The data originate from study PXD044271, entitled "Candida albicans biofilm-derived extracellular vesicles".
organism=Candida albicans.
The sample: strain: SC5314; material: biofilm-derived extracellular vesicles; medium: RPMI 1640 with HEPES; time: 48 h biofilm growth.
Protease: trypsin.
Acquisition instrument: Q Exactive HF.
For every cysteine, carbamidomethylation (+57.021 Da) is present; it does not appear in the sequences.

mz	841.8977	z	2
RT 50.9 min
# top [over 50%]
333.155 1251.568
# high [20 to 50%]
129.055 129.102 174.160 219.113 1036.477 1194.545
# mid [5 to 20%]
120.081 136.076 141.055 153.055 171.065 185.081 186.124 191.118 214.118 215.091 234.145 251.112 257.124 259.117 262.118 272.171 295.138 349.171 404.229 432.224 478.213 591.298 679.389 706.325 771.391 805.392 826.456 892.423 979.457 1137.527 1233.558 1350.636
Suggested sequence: AFNVGGTGSSVDLEDSK
Probability: 0.99
Competing matches: n/a
Calculated mass: 1681.7795 Da; Error: +0.8 ppm; Matched intensity: 74%; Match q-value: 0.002; Precursor neutral mass: 1681.781 Da; Termini: one end was not made by the enzyme
Explained peaks:
y13+ 1251.568
b3+ 333.155
y10+ 1036.477
y12+ 1194.545
b2+ 219.113
y1-H2O+ 129.102
a2+ 191.118
internal NV-CO 186.124
y14+ 1350.636
y6+ 706.325
y5+ 591.298
y13-H2O+ 1233.558
a4+ 404.229
imm. F 120.081
y11+ 1137.527
y8+ 892.423
y4+ 478.213
y3+ 349.171
internal NV 214.118
b4+ 432.224
y2+ 234.145
internal FN 262.118
y9+ 979.457
y7+ 805.392